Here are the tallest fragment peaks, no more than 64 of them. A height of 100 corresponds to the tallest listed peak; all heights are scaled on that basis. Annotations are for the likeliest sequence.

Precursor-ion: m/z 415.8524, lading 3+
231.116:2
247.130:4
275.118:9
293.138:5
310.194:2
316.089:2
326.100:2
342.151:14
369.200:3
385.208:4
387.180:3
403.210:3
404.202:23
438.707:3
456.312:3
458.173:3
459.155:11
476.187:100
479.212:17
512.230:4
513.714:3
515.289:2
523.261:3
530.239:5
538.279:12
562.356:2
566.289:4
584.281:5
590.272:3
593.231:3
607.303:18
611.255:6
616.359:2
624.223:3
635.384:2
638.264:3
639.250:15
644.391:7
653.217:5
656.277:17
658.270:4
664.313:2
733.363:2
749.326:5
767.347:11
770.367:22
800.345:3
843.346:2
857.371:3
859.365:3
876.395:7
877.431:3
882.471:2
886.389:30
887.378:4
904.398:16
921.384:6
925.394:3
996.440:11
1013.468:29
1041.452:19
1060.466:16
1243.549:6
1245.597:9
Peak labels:
mz,ion
342.151,y2 +HW
479.212,y3 +H
607.303,y4 +K
770.367,y5 +Y
476.187,b4
639.250,b5 +Y
767.347,b6 +K
904.398,b7 +H
1041.452,b8 +H
590.272,y4-NH3
458.173,b4-H2O
459.155,b4-NH3
749.326,b6-H2O
886.389,b7-H2O
887.378,b7-NH3
512.230,b8-H2O(2+)
611.255,a5
876.395,a7
1013.468,a8
247.130,internal HH-CO
275.118,internal HH
403.210,internal KHH
Suggested sequence: RTCDYKHHW
Match confidence: firm, 99%
Could also be: n/a
PTMs: none | Elemental formula: C55H76N18O14S | Calculated monoisotopic mass: 1244.5509 Da | Error: -12.5 ppm | Cleavages seen: 5 of 8 | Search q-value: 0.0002 | Protein's organism: Homo sapiens

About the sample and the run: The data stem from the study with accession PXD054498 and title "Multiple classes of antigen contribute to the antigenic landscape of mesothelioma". Species: Homo sapiens. Sample conditions: material: pleural effusion cells; clinical group: epithelioid malignant pleural mesothelioma; extract: HLA class I peptides (W6/32 immunoprecipitation). The workflow contained no protease digestion step. Recorded on Bruker Daltonics timsTOF series.